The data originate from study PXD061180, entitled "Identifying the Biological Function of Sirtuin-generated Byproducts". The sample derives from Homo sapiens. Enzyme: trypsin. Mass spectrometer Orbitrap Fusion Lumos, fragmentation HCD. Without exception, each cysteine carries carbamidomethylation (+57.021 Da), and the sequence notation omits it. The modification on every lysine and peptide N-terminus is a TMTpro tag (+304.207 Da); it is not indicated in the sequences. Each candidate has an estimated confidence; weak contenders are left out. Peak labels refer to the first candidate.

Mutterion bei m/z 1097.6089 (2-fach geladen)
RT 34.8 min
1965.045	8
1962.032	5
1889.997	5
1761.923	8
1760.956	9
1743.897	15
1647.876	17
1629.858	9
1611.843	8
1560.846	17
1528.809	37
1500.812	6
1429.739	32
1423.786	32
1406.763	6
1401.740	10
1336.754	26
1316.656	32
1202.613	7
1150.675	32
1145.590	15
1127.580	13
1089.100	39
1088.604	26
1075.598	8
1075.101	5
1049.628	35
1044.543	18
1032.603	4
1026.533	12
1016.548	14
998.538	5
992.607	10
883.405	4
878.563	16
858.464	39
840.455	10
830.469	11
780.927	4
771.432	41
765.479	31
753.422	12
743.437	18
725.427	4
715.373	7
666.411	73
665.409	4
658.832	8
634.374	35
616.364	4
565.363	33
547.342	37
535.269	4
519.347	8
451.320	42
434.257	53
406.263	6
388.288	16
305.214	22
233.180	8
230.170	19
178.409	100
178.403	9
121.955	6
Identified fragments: 451.32: y1 | 565.36: y2 | 666.41: y3 | 765.48: y4 | 878.56: y5 | 992.61: y6 | 1049.63: y7 | 1150.68: y8 | 1336.75: y9 | 1423.79: y10 | 1560.85: y11 | 780.93: y11^2 | 1647.88: y12 | 1760.96: y13 | 434.26: b1 | 547.34: b2 | 634.37: b3 | 771.43: b4 | 858.46: b5 | 1044.54: b6 | 1145.59: b7 | 1202.61: b8 | 1316.66: b9 | 658.83: b9^2 | 1429.74: b10 | 715.37: b10^2 | 1528.81: b11 | 1629.86: b12 | 1743.90: b13 | 1032.60: y7-NH3 | 1406.76: y10-NH3 | 616.36: b3-H2O | 753.42: b4-H2O | 840.46: b5-H2O | 1026.53: b6-H2O | 1127.58: b7-H2O | 1611.84: b12-H2O | 406.26: a1 | 519.35: a2 | 743.44: a4 | 830.47: a5 | 1016.55: a6 | 1401.74: a10 | 1500.81: a11 | 1088.60: parent-H2O^2 | 1089.10: parent-NH3^2 | 305.21: whole tag
Sequences that fit:
* EISHSWTGNLVTNK	very strong, 99%
Modified residues: only the fixed ones
Theoretical neutral mass: 2193.2039 Da
Matched intensity: 82%
Cleavages seen: 13 of 13
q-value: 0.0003
Protein's organism: Homo sapiens
Neutral mass: 2193.203 Da
Order taken from the database: none